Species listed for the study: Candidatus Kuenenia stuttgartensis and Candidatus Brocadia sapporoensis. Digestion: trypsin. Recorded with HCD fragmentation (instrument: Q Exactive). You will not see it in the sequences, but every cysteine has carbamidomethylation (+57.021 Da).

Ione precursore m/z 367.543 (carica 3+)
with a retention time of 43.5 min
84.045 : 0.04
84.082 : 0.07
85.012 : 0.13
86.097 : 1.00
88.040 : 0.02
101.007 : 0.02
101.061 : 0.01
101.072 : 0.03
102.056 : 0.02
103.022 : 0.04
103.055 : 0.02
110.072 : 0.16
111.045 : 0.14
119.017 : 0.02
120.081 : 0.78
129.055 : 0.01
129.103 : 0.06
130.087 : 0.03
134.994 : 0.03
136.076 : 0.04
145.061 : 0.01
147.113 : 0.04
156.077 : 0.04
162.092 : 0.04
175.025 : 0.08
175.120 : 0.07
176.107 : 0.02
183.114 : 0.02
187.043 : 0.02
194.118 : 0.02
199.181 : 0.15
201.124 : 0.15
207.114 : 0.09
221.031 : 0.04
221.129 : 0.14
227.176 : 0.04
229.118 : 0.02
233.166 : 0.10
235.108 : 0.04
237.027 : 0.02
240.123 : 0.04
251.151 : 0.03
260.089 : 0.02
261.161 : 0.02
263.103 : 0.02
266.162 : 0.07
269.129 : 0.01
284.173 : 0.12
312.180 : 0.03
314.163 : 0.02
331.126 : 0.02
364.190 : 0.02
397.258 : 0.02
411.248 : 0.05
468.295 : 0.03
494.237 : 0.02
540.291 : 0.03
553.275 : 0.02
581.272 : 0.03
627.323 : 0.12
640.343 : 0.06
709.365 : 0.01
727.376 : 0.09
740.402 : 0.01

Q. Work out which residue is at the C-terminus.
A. Lysine [K].

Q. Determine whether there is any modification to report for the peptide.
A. No, there is none to report.

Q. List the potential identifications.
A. ILFSGDALHK
Assignment confidence: confident

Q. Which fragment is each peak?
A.
  84.082 imm(K-NH3)
  86.097 imm(L/I)
  88.040 imm(D)
  110.072 imm(H)
  120.081 imm(F)
  129.103 y(1)-H2O
  130.087 y(1)-NH3
  145.061 internal-SG
  147.113 y(1)
  199.181 a(2)
  207.114 internal-FS-CO
  227.176 b(2)
  233.166 internal-LF-CO
  235.108 internal-FS
  251.151 internal-LH
  260.089 internal-SGD
  261.161 internal-LF
  266.162 y(2)-H2O
  284.173 y(2)
  331.126 internal-SGDA
  364.190 y(7) 2+
  397.258 y(3)
  468.295 y(4)
  640.343 y(6)
  709.365 y(7)-H2O
  727.376 y(7)
Probably mixed in: TFDLSEVHR/3 at m/z 368.52, with y(1) 175.120, y(2) 312.180, y(3) 411.248, y(4) 540.291, y(5) 627.323, y(6) 740.402